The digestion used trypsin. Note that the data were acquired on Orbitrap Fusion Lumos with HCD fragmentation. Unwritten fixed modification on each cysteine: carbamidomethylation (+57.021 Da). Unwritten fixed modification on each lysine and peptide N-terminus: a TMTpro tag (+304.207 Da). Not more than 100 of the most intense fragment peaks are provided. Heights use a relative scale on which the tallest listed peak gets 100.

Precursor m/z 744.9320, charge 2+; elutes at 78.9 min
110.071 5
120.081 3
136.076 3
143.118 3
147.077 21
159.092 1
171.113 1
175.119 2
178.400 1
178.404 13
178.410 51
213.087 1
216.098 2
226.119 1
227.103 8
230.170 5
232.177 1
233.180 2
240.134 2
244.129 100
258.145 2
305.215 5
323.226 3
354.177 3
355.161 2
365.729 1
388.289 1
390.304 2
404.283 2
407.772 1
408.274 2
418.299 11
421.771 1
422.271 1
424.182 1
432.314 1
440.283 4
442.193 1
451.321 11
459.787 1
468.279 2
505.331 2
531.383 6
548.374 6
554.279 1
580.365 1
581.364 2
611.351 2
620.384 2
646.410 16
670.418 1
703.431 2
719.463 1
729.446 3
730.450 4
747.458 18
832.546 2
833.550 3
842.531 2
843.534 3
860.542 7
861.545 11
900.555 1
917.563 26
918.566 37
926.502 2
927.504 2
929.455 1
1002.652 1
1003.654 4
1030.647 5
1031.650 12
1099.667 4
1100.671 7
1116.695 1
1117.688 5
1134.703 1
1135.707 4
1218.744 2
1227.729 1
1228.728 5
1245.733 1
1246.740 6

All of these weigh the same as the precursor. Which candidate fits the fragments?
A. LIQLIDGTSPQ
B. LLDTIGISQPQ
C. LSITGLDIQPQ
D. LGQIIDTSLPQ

Candidate B. Counting the matched b and y ions gives 5 for A, 11 for B, 7 for C and 4 for D.

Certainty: almost certain
Labelled peaks: 143.118 -> internal-IG-CO; 147.077 -> y1; 171.113 -> internal-IG; 216.098 -> internal-SQ; 226.119 -> y2-H2O; 227.103 -> y2-NH3; 240.134 -> internal-GIS-H2O; 244.129 -> y2; 258.145 -> internal-GIS; 305.215 -> tag ion; 354.177 -> y3-H2O; 355.161 -> y3-NH3; 390.304 -> a1; 418.299 -> b1; 442.193 -> y4-NH3; 531.383 -> b2; 646.410 -> b3; 719.463 -> a4; 729.446 -> b4-H2O; 747.458 -> b4; 832.546 -> a5; 842.531 -> b5-H2O; 860.542 -> b5; 917.563 -> b6; 1002.652 -> a7; 1030.647 -> b7; 1099.667 -> b8-H2O; 1117.688 -> b8; 1227.729 -> b9-H2O; 1245.733 -> b9